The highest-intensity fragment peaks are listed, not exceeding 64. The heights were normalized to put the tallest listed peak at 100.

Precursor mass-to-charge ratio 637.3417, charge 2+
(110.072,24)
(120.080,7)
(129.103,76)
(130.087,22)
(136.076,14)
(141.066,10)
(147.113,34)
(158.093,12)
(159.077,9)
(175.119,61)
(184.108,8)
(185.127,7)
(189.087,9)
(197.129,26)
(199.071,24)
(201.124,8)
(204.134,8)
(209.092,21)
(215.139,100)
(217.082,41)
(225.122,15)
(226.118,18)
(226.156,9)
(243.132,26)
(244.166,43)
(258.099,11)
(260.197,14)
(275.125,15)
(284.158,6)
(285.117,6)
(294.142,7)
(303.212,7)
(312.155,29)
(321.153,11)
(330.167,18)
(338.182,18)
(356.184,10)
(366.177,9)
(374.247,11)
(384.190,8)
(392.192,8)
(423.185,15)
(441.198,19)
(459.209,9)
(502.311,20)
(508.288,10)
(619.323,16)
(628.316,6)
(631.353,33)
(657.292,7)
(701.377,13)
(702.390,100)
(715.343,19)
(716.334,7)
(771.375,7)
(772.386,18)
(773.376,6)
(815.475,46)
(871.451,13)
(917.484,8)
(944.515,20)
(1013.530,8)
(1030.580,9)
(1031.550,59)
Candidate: ELSEIAEQAKR (0.99)
Modified residues: none; Elemental formula: C53H92N16O20; Precursor error: +1.2 ppm; Bond coverage: 9 of 10
Fragment annotation:
| m/z | ion |
|---|---|
| 158.093 | y1-NH3 |
| 175.119 | y1 |
| 185.127 | internal-IA |
| 189.087 | internal-SE-CO |
| 199.071 | internal-SE-H2O |
| 201.124 | internal-LS |
| 215.139 | a2 |
| 217.082 | internal-SE |
| 225.122 | b2-H2O |
| 243.132 | b2 |
| 303.212 | y2 |
| 312.155 | b3-H2O |
| 330.167 | b3 |
| 374.247 | y3 |
| 441.198 | b4-H2O |
| 459.209 | b4 |
| 502.311 | y4 |
| 631.353 | y5 |
| 702.390 | y6 |
| 815.475 | y7 |
| 944.515 | y8 |
| 1013.530 | y9-H2O |
| 1031.550 | y9 |

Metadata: Enzyme used for proteolysis: trypsin. Instrument = Q Exactive.